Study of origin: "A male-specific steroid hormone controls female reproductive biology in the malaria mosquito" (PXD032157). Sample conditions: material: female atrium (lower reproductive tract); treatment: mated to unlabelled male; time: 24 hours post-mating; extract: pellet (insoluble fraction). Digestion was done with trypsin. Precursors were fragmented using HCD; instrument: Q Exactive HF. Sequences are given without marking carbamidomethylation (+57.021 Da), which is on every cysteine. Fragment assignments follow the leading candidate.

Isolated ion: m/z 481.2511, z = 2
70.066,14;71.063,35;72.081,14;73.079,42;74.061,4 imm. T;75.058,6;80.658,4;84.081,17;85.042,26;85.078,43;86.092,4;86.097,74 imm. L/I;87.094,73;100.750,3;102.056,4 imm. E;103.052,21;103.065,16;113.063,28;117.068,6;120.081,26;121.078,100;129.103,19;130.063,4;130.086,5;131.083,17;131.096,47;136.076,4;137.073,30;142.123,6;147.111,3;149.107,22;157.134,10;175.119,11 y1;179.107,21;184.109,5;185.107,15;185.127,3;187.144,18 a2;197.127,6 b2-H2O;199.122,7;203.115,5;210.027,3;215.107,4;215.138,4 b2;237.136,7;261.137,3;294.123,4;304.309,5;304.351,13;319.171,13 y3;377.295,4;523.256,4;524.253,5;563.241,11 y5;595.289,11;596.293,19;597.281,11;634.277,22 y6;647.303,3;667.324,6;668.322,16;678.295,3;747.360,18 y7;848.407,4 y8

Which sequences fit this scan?
1. LTLAEDGSR, 99%

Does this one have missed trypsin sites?
None.

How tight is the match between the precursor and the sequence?
Calc. m/z 481.2511, error 0.0 ppm.

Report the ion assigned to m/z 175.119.
At m/z 175.119: y1, corresponding to the last residue (R), charge 1+.

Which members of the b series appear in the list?
b2.